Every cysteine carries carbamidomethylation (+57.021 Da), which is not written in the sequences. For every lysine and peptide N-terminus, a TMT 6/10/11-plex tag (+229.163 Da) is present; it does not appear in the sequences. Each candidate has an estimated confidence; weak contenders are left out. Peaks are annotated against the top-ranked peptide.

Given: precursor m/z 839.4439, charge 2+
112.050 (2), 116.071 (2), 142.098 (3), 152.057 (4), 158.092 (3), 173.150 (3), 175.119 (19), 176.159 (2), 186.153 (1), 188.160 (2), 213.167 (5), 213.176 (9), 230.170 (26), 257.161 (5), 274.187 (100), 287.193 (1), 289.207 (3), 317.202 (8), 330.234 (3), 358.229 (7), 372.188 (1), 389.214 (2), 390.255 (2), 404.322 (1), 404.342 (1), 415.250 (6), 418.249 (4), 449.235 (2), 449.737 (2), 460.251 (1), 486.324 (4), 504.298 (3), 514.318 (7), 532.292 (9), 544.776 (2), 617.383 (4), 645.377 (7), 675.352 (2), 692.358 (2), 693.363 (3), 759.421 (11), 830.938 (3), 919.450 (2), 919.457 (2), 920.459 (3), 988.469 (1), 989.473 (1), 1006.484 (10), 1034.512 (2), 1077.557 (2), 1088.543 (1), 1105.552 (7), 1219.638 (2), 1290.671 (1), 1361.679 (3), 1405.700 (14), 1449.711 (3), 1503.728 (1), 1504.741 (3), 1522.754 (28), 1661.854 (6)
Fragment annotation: 175.119 is y1 +R; 274.187 is y2 +V; 389.214 is y3 +D; 460.251 is y4 +A; 1361.679 is y12; 317.202 is b1 +S; 418.249 is b2 +T; 532.292 is b3 +N; 645.377 is b4 +L; 759.421 is b5 +N; 919.450 is b6 +C; 1006.484 is b7 +S; 1105.552 is b8 +V; 158.092 is y1-NH3; 257.161 is y2-NH3; 372.188 is y3-NH3; 988.469 is b7-H2O; 289.207 is a1; 390.255 is a2; 504.298 is a3; 617.383 is a4; 1077.557 is a8; 230.170 is tag ion; 989.473 is b7-H2O iso1
Best hit: STNLNCSVIADVR (very strong)
Mods: only the fixed ones; Chemical formula: C66[13C]4H121N20[15N]O24S; Theoretical neutral mass: 1676.8719 Da; Error: +0.8 ppm; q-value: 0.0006; Protein: Large ribosomal subunit protein mL53 (MRPL53, Q96EL3); Protein positions: 44-56; Species: Homo sapiens; Precursor neutral mass: 1676.873 Da

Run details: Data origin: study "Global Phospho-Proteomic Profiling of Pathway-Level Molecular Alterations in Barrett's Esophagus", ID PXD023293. This sample is of Homo sapiens origin. Digestion enzyme: trypsin. Data were collected on Q Exactive HF-X. Where isotope peaks gave a fragment's charge, it was converted to its singly charged m/z.